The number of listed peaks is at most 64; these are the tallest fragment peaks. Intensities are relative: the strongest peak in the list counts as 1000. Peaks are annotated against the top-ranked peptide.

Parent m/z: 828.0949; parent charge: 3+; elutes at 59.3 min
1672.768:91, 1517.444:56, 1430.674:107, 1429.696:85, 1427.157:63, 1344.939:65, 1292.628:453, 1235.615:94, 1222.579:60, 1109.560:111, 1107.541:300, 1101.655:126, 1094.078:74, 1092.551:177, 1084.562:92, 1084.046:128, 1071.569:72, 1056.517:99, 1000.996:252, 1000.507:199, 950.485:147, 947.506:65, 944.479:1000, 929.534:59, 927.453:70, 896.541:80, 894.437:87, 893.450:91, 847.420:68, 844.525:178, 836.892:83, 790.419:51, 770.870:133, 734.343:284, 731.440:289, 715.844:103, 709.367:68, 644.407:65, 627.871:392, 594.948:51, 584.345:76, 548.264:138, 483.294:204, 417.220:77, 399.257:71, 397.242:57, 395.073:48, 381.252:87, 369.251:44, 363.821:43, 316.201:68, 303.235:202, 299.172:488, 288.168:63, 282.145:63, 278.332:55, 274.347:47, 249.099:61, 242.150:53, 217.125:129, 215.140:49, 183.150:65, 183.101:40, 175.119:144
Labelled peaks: 175.119 is y1 +R, 417.220 is y3 +NQ, 548.264 is y4 +M, 734.343 is y5 +W, 847.420 is y6 +I, 944.479 is y7 +P, 1107.541 is y8 +Y, 1235.615 is y9 +Q, 1292.628 is y10 +G, 1429.696 is y11 +H, 1672.768 is y13 +DQ, 836.892 is y13^2, 1000.507 is y16^2 +TLL, 1092.551 is y17^2 +K[Propionyl], 299.172 is b2 +NK[Propionyl], 483.294 is b3 +K[Propionyl], 242.150 is b3^2, 584.345 is b4 +T, 927.453 is y7-17, 770.870 is y12-17^2, 1084.046 is y17-17^2, 282.145 is b2-17, 397.242 is b6-17^2, 215.140 is internal TL, 369.251 is internal K[Propionyl]K[Propionyl]
Ranking:
- NK[Propionyl]K[Propionyl]TLLDQHGQYPIWMNQR | 90%
Mods: propionylation on K2 and propionylation on K3
Elemental formula: C111H172N32O31S
Calculated mass: 2481.2587 Da
Precursor error: +1.7 ppm
Explained intensity: 54%
Bond coverage: 14 of 18
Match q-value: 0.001
Precursor neutral mass: 2481.263 Da

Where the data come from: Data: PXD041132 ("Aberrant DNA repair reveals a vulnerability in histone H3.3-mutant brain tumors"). organism=Homo sapiens. Conditions of this sample: strain: U2OS; material: cells (histone gel bands from total extract). Protease: trypsin. Spectra from Q Exactive HF, fragmentation method HCD.